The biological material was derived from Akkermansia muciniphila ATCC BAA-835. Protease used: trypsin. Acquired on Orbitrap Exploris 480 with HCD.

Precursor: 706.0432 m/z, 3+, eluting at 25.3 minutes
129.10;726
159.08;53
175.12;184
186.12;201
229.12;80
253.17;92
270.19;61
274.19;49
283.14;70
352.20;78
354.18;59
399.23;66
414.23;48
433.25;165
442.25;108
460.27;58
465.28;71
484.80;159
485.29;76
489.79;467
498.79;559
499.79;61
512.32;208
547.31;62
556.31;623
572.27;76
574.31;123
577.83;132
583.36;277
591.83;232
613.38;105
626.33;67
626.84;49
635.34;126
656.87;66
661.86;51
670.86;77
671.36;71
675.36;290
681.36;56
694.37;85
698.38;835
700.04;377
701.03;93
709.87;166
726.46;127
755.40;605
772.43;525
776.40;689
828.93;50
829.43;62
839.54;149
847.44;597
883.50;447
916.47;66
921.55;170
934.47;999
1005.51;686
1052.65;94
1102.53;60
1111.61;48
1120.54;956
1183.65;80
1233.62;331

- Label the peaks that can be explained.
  {"internal AS": 159.08, "y1": 175.12, "internal GK": 186.12, "internal LD": 229.12, "b2-NH3": 253.17, "b2": 270.19, "y2": 274.19, "b3": 399.23, "internal DGKL": 414.23, "b8-H2O²⁺": 433.25, "b8²⁺": 442.25, "y3": 460.27, "b9-H2O²⁺": 489.79, "b9²⁺": 498.79, "b4": 512.32, "b10-H2O²⁺": 547.31, "b10²⁺": 556.31, "y4": 574.31, "b5": 583.36, "b11²⁺": 591.83, "b12²⁺": 635.34, "b13-H2O²⁺": 661.86, "b13²⁺": 670.86, "y5": 675.36, "y12²⁺": 681.36, "b6": 698.38, "prec-H2O³⁺": 700.04, "y13²⁺": 709.87, "b7": 755.40, "y6": 776.40, "b16²⁺": 828.93, "y7-H2O": 829.43, "y7": 847.44, "b8": 883.50, "y8-H2O": 916.47, "y8": 934.47, "y9": 1005.51, "y10-H2O": 1102.53, "b10": 1111.61, "y10": 1120.54, "y11": 1233.62}

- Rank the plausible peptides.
  LREIADGKLDASATTNWVR
ID confidence: 99%
Probably mixed in: DSGVNVIIGVRPGK (2+, m/z 705.91): b6 572.27, y6 613.38, y7 726.46, y8 839.54, y10 1052.65